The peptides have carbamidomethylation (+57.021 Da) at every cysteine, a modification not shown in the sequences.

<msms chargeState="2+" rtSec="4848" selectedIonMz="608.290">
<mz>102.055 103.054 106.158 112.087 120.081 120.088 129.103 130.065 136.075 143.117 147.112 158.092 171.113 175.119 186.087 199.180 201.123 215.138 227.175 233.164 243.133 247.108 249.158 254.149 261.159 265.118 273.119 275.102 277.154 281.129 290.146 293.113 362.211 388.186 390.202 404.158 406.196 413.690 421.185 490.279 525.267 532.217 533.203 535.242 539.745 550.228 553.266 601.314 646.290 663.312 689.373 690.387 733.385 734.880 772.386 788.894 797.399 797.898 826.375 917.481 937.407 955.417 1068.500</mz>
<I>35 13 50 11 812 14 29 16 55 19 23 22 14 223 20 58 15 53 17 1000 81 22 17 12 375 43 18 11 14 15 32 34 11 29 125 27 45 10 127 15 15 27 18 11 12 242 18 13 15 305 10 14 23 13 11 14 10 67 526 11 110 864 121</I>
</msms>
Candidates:
1. FLEYLEMDR (very high)
Modifications: none; Molecular formula: C55H82N12O17S; Calculated monoisotopic mass: 1214.5642 Da; Bonds covered: 8 of 8; Protein match: AAA+ ATPase domain-containing protein (AXG93_2090s1200, A0A176W9Q2); Protein's organism: Marchantia polymorpha; Measured neutral mass: 1214.565 Da
Annotated peaks: 175.119 (y1), 290.146 (y2), 421.185 (y3), 550.228 (y4), 663.312 (y5), 826.375 (y6), 413.690 (y6++), 955.417 (y7), 1068.500 (y8), 261.159 (b2), 390.202 (b3), 553.266 (b4), 158.092 (y1-NH3), 273.119 (y2-NH3), 404.158 (y3-NH3), 532.217 (y4-H2O), 533.203 (y4-NH3), 646.290 (y5-NH3), 937.407 (y7-H2O), 233.164 (a2), 362.211 (a3), 525.267 (a4), 215.138 (internal-LE-CO), 243.133 (internal-LE), 249.158 (internal-YL-CO), 265.118 (internal-EY-CO), 275.102 (internal-EY-H2O), 277.154 (internal-YL), 293.113 (internal-EY), 388.186 (internal-LEY-H2O), 406.196 (internal-LEY), 535.242 (internal-EYLE), 102.055 (imm E), 112.087 (imm R-NH3), 120.081 (imm F), 136.075 (imm Y)

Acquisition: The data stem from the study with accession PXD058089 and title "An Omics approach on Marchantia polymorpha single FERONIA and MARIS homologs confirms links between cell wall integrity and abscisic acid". The specimen is from Marchantia polymorpha. Sample details: run type: fraction series; material: thallus with rhizoids; pooled conditions: Tak-1, Tak-2, Mpfer-1, Mpmri-1; extract: strong cation exchange fractionation; fraction: SCX fraction 8. The protein sample was treated with trypsin for digestion. Mass spectrometer: Q Exactive Plus. Fragmentation method: HCD.